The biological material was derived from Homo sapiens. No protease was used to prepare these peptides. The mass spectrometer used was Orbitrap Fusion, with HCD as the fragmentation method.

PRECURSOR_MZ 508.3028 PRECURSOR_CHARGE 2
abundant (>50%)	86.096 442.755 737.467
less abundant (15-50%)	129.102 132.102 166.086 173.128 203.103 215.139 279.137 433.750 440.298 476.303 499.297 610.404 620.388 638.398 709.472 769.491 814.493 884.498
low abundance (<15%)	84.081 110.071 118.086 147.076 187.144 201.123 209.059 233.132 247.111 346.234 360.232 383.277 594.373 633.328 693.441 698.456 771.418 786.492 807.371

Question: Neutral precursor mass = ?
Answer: A neutral mass of 1014.591 Da follows from (m/z − 1.00728) × 2.

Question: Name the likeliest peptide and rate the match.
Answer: RLLGPTVM(ox)L
Chance of being right: 99%
Alternative assignments: none

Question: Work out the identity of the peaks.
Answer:
132.102 y1
279.137 y2
633.328 y6
383.277 b3
440.298 b4
638.398 b6
737.467 b7
884.498 b8
442.755 b8²⁺
215.139 y2-CH4SO
620.388 b6-H2O
360.232 b7-H2O²⁺
433.750 b8-H2O²⁺
610.404 a6
709.472 a7
476.303 precursor-CH4SO²⁺
499.297 precursor-H2O²⁺
173.128 int. TV-CO
201.123 int. TV
247.111 int. VM(ox)
86.096 immonium L/I

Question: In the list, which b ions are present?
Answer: b3, b4, b6, b7 and b8.